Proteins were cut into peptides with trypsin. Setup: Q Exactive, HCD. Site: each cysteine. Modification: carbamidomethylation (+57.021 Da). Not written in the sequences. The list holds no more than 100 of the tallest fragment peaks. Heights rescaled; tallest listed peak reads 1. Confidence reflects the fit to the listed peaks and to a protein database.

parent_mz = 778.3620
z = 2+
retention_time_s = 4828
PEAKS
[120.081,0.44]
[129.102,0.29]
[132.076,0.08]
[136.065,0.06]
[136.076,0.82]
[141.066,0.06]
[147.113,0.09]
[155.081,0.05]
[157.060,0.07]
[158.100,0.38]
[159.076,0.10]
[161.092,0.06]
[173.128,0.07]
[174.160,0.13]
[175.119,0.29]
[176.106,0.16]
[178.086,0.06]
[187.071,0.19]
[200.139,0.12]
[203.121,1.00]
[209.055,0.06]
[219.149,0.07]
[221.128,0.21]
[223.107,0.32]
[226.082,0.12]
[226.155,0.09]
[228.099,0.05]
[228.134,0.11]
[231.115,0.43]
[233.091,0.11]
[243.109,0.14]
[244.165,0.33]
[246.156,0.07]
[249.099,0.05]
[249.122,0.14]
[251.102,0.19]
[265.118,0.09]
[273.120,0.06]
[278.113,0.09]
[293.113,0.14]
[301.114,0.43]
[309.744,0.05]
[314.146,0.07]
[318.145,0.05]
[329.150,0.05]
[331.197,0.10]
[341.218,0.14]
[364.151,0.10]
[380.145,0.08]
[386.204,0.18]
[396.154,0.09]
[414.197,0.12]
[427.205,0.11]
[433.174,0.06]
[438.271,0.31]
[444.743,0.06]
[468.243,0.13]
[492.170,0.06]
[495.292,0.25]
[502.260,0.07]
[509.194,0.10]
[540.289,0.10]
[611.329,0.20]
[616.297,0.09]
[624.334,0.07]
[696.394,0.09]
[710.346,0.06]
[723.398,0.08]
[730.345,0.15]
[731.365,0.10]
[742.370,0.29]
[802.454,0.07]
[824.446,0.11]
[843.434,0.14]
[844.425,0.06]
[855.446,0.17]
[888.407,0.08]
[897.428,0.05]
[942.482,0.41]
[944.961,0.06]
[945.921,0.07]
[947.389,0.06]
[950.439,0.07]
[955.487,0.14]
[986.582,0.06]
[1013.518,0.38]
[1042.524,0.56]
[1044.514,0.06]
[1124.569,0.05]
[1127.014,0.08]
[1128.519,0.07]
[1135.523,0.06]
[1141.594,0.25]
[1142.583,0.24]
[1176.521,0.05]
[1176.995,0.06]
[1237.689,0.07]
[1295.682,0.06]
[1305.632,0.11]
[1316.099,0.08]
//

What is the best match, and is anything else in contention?
YSYEASLMALHDR
Estimated confidence: very strong

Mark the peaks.
- 136.076: immonium Y
- 175.119: y1
- 223.107: a2
- 233.091: b2-H2O
- 251.102: b2
- 273.120: y2-NH3
- 364.151: YEA internal
- 380.145: SYE internal
- 396.154: b3-H2O
- 427.205: y3
- 540.289: y4
- 611.329: y5
- 742.370: y6
- 855.446: y7
- 942.482: y8
- 1013.518: y9
- 1124.569: y10-H2O
- 1142.583: y10
- 1305.632: y11

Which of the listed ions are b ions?
b2.

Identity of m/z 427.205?
m/z 427.205: y3, the last 3 residues (HDR), charge 1+.